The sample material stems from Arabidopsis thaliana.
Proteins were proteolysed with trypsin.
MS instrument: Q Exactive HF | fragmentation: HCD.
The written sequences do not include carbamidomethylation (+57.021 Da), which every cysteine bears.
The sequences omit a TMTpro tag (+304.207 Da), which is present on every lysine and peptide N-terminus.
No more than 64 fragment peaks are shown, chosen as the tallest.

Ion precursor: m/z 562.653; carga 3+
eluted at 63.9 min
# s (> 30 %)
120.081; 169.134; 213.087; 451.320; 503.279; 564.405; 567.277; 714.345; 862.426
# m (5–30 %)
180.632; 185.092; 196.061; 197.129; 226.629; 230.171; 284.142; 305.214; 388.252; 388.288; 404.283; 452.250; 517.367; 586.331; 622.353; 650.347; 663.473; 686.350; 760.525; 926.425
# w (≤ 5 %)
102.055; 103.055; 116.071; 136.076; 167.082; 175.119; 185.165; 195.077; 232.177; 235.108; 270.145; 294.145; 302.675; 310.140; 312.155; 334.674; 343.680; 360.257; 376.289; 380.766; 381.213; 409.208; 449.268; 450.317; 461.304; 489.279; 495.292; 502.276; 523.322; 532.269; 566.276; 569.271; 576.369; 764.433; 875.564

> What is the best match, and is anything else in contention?
M[+15.9949]DFPDPVIK
Posterior probability: 0.99

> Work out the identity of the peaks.
451.32: y1, 564.41: y2, 663.47: y3, 760.53: y4, 380.77: y4(2+), 452.25: b1, 567.28: b2, 714.35: b3, 926.43: b5, 503.28: b2-CH4SO, 650.35: b3-CH4SO, 862.43: b5-CH4SO, 686.35: a3, 169.13: internal PV-CO, 185.09: internal PD-CO, 197.13: internal PV, 213.09: internal PD, 310.14: internal PDP, 312.16: internal DPV, 409.21: internal PDPV, 120.08: F immonium, 305.21: intact tag